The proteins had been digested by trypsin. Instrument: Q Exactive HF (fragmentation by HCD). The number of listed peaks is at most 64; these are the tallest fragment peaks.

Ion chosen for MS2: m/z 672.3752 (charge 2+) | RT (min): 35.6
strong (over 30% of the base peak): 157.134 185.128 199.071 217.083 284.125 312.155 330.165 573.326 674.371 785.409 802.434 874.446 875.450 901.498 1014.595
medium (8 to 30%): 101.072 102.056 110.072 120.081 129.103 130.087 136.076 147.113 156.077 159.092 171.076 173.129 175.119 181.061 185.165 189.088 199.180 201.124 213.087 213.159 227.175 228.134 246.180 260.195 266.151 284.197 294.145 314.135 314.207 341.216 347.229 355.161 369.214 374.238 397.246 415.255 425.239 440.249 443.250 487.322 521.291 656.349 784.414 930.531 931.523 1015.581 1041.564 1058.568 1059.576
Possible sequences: {"ESLLVQTPESLK": "very strong, 99%"}
Modified residues: none
Formula: C59H102N14O21
Bond coverage: 9 of 11
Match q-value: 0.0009
Neutral mass: 1342.736 Da
Order taken from the database: E1-S2, P8-E9
Annotation: 101.072: imm. Q, 102.056: a1, 129.103: y1-18, 130.087: y1-17, 147.113: y1, 173.129: int. SL-28, 185.165: int. LV-28, 189.088: a2, 199.071: b2-18, 199.180: int. LL-28, 201.124: int. SL, 213.159: int. LV, 217.083: b2, 227.175: int. LL, 228.134: int. VQ, 260.195: y2, 312.155: b3-18, 314.135: int. PES, 314.207: int. SLL, 330.165: b3, 341.216: int. LVQ, 347.229: y3, 415.255: a4, 425.239: b4-18, 443.250: b4, 573.326: y5, 674.371: y6, 784.414: y7-18, 785.409: y7-17, 802.434: y7, 901.498: y8, 1014.595: y9
Apparently also in the isolation window: ALVQNDTLLQVK, 2+, precursor 671.39. Ions: 185.128: b2, 246.180: y2, 284.197: b3, 374.238: y3, 487.322: y4, 930.531: y8